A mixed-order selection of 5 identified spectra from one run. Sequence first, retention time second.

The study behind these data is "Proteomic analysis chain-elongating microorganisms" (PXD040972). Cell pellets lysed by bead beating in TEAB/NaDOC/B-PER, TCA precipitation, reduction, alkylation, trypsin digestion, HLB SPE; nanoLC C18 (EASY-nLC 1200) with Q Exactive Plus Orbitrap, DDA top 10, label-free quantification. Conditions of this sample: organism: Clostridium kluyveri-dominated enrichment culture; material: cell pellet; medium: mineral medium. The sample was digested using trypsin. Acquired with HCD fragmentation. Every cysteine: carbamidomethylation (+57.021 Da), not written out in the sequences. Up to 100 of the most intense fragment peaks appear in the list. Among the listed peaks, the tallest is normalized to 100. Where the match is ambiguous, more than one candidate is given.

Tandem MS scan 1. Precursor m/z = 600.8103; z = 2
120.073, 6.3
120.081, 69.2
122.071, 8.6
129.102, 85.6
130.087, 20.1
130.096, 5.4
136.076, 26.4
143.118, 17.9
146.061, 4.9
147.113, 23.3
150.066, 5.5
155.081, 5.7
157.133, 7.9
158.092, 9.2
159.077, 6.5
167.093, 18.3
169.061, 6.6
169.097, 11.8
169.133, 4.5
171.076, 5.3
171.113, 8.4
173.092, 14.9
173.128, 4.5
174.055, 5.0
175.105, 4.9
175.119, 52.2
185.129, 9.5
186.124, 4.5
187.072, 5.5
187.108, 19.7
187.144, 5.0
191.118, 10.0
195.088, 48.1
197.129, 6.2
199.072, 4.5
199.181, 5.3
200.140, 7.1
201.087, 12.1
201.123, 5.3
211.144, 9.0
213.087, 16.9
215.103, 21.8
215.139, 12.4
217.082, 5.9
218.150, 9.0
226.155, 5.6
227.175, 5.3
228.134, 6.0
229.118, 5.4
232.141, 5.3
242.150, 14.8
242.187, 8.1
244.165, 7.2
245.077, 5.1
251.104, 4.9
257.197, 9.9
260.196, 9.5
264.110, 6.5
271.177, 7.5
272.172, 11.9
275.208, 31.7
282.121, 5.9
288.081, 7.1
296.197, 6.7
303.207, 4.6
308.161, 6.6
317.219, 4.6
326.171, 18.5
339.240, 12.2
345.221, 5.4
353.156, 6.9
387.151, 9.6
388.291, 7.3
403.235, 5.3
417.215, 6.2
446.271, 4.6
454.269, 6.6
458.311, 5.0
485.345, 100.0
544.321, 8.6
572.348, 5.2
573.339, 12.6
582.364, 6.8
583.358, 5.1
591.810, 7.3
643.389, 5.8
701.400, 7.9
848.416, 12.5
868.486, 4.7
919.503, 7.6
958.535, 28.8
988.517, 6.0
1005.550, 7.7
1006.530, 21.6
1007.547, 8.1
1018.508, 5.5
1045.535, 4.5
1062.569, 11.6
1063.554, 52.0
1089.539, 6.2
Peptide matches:
1. HGSAFQGLLN(deam)R, high, 98%
Assignments: 120.08 imm F, 158.09 y1-NH3, 167.09 a2, 175.12 y1, 195.09 b2, 264.11 b3-H2O, 282.12 b3, 353.16 b4, 403.24 y3, 573.34 y5, 591.81 prec-H2O++, 701.40 y6, 919.50 y8, 988.52 y9-H2O, 1006.53 y9, 1045.54 y10-H2O, 1063.55 y10
Eluted at 51.2 min

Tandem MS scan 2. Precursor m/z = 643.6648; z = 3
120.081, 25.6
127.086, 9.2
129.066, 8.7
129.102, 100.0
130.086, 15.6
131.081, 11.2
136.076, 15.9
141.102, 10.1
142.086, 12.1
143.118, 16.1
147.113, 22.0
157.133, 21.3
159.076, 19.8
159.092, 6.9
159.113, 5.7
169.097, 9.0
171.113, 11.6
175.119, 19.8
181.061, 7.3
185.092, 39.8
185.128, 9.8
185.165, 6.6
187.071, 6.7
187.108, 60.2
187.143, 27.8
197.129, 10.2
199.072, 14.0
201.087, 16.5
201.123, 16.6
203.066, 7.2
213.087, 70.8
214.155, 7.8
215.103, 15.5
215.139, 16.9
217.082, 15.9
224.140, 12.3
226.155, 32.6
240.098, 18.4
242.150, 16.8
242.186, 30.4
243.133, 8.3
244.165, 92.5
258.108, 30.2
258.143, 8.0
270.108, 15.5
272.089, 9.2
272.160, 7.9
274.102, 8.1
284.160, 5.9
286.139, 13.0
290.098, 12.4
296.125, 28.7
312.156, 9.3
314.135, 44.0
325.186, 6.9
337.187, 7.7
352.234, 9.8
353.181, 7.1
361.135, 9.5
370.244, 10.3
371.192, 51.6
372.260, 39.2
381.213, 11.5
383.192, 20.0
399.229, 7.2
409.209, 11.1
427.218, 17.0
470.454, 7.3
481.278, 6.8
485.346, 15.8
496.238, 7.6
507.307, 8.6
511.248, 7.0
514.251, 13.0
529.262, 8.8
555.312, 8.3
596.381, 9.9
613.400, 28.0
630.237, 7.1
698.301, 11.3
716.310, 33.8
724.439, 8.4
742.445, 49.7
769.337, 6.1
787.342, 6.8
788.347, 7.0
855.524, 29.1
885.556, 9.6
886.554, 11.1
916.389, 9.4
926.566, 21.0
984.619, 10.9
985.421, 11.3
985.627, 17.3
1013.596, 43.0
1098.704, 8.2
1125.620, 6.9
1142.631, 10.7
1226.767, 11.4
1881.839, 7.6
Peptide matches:
1. PDTLSSDAESAIEQLKPK, high, 99%
Assignments: 129.10 y1-H2O, 130.09 y1-NH3, 131.08 int SA-CO, 147.11 y1, 157.13 int AI-CO, 159.08 int SA, 185.09 a2, 185.13 int AI, 187.07 int DA, 187.14 int TL-CO, 197.13 int TL-H2O, 199.07 int DT-H2O, 201.09 int AE, 201.12 int LS, 203.07 int SD, 213.09 b2, 214.16 int QL-CO, 215.14 int TL, 217.08 int DT, 226.16 y2-H2O, 240.10 int EQ-H2O, 242.15 int QL, 242.19 int LK, 243.13 int IE, 244.17 y2, 258.11 int EQ, 272.09 int SSD-H2O, 272.16 int SAI, 274.10 int SDA, 286.14 a3, 290.10 int SSD, 296.13 b3-H2O, 314.14 b3, 353.18 int IEQ-H2O, 361.14 int SSDA, 370.24 int QLK, 371.19 int IEQ, 372.26 y3, 409.21 b4-H2O, 427.22 b4, 485.35 y4, 496.24 b5-H2O, 507.31 y9++, 514.25 b5, 596.38 y5-NH3, 613.40 y5, 698.30 b7-H2O, 716.31 b7, 724.44 y6-H2O, 742.45 y6, 769.34 b8-H2O, 787.34 b8, 855.52 y7, 916.39 b9, 926.57 y8, 1013.60 y9, 1125.62 y10-NH3, 1142.63 y10
Eluted at 117.5 min

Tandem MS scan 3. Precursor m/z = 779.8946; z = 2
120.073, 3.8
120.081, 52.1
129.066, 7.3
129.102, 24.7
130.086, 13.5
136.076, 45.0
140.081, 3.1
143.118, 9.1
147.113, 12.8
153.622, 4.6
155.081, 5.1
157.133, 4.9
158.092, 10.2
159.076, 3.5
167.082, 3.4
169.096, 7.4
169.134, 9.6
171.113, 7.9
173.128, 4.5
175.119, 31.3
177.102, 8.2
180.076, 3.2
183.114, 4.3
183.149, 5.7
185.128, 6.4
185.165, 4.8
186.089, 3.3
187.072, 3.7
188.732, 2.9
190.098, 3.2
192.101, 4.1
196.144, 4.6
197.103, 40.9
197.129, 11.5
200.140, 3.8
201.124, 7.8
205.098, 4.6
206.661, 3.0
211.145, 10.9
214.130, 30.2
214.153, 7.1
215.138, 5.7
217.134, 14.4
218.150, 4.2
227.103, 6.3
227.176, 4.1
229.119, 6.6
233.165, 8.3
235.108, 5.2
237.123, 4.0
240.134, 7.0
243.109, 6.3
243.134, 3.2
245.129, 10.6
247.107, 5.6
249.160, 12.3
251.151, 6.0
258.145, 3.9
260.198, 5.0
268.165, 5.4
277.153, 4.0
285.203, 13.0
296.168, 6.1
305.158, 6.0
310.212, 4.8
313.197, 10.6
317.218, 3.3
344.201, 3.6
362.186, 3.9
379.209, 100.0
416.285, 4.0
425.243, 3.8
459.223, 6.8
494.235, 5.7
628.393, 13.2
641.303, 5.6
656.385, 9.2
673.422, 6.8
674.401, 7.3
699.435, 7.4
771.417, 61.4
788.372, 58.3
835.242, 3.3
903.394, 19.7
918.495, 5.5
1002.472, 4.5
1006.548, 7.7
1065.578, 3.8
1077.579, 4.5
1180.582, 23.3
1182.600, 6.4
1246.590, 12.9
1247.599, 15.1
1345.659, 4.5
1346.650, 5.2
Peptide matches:
1. GRVPFVN(deam)FFDGFR, high, 99%
Assignments: 120.08 imm F, 158.09 y1-NH3, 169.13 int VP-CO, 175.12 y1, 177.10 int GF-CO, 197.10 b2-NH3, 197.13 int VP, 205.10 int GF, 214.13 b2, 217.13 int PF-CO, 245.13 int PF, 285.20 a3, 296.17 b3-NH3, 305.16 y2-NH3, 313.20 b3, 362.19 y3-NH3, 379.21 y3, 459.22 int PFVN(deam), 494.24 y4, 628.39 a6, 641.30 y5, 656.39 b6, 771.42 b7, 788.37 y6, 903.39 y7, 918.50 b8, 1002.47 y8, 1180.58 b10, 1246.59 y10, 1247.60 y10 13C, 1345.66 y11
Eluted at 110.6 min

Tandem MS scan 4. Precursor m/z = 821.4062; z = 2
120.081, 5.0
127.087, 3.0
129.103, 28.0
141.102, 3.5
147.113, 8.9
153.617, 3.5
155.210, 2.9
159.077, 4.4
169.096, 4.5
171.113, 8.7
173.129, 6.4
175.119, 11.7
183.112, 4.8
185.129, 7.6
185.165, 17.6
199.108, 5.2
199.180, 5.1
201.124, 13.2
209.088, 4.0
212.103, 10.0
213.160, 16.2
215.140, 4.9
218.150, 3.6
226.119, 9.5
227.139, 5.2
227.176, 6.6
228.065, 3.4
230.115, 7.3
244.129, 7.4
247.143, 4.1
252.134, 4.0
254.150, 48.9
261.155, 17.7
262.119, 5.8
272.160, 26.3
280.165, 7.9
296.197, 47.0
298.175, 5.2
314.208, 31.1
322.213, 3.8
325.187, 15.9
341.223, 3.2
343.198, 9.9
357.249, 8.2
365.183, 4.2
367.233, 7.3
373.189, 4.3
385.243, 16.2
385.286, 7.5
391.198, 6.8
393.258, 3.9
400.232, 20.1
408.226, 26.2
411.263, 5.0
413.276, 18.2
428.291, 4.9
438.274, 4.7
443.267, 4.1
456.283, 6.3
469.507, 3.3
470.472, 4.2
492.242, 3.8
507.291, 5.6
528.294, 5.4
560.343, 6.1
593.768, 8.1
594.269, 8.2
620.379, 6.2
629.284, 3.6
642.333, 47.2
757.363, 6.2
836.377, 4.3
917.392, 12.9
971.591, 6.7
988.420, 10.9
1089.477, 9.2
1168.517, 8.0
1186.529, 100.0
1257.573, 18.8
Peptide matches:
1. ASLLAPTACN(deam)NQPQR, fairly high, 95%
Assignments: 141.10 int AP-CO, 159.08 b2, 169.10 int AP, 171.11 int PT-CO, 173.13 int SL-CO, 175.12 y1, 183.11 int SL-H2O, 185.13 int LA, 199.11 int PT, 199.18 int LL-CO, 201.12 int SL, 226.12 int QP, 227.18 int LL, 254.15 b3-H2O, 272.16 b3, 296.20 int SLL-H2O, 314.21 int SLL, 357.25 a4, 367.23 b4-H2O, 385.24 b4, 400.23 y3, 438.27 b5-H2O, 456.28 b5, 528.29 y4, 593.77 y10++, 594.27 y10++ 13C, 629.28 y11++, 642.33 y5, 757.36 y6, 917.39 y7, 988.42 y8, 1089.48 y9, 1168.52 y10-H2O, 1186.53 y10, 1257.57 y11
Eluted at 43.9 min

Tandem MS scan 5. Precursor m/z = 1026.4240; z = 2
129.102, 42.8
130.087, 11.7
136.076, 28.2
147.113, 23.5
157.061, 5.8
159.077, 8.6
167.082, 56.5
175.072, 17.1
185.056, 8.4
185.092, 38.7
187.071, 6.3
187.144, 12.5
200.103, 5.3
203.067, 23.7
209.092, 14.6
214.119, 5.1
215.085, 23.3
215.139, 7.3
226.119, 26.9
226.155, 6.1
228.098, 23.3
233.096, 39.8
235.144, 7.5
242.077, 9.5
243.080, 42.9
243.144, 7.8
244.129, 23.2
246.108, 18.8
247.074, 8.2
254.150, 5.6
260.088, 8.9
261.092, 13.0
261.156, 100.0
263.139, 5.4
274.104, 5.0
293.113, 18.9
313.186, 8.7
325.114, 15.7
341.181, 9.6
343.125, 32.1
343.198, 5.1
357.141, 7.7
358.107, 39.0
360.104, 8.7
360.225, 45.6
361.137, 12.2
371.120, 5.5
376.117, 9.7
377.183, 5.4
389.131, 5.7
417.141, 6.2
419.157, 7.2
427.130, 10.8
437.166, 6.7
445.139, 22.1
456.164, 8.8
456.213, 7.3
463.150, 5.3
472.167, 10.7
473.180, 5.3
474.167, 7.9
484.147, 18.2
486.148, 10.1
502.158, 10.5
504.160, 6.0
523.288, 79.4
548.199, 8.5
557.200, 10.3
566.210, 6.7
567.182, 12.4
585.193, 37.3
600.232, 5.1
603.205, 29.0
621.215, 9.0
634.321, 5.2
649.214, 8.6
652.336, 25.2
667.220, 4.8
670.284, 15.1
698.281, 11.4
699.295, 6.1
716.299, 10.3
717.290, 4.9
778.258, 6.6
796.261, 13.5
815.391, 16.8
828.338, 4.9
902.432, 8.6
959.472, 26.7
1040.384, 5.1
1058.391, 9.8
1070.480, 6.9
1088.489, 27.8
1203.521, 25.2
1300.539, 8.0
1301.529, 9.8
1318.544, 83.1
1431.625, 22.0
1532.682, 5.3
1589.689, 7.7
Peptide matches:
1. EMDSGTLN(deam)DEGSYEYVNK, high, 99%
Assignments: 129.10 y1-H2O, 130.09 y1-NH3, 136.08 imm Y, 147.11 y1, 159.08 int GT, 175.07 int DS-CO, 185.06 int DS-H2O, 187.07 int EG, 187.14 int TL-CO, 203.07 int DS, 214.12 int VN, 215.14 int TL, 228.10 int SGT-H2O, 233.10 a2, 235.14 int YV-CO, 242.08 int DSG-H2O, 243.08 b2-H2O, 243.14 y2-H2O, 244.13 y2-NH3, 246.11 int SGT, 247.07 int MD, 260.09 int DSG, 261.09 b2, 261.16 y2, 263.14 int YV, 274.10 int EGS, 293.11 int YE, 343.20 y3-NH3, 358.11 b3-H2O, 360.10 int N(deam)DE, 360.23 y3, 361.14 int DSGT, 376.12 b3, 377.18 int YVN, 389.13 int DEGS, 437.17 int EGSY, 445.14 b4-H2O, 463.15 b4, 502.16 b5-H2O, 523.29 y4, 603.21 b6-H2O, 621.22 b6, 634.32 y5-H2O, 652.34 y5, 716.30 b7-H2O, 815.39 y6, 902.43 y7, 1070.48 y9-H2O, 1088.49 y9, 1203.52 y10, 1300.54 y11-H2O, 1301.53 y11-NH3, 1318.54 y11, 1431.63 y12, 1532.68 y13, 1589.69 y14
Eluted at 67.8 min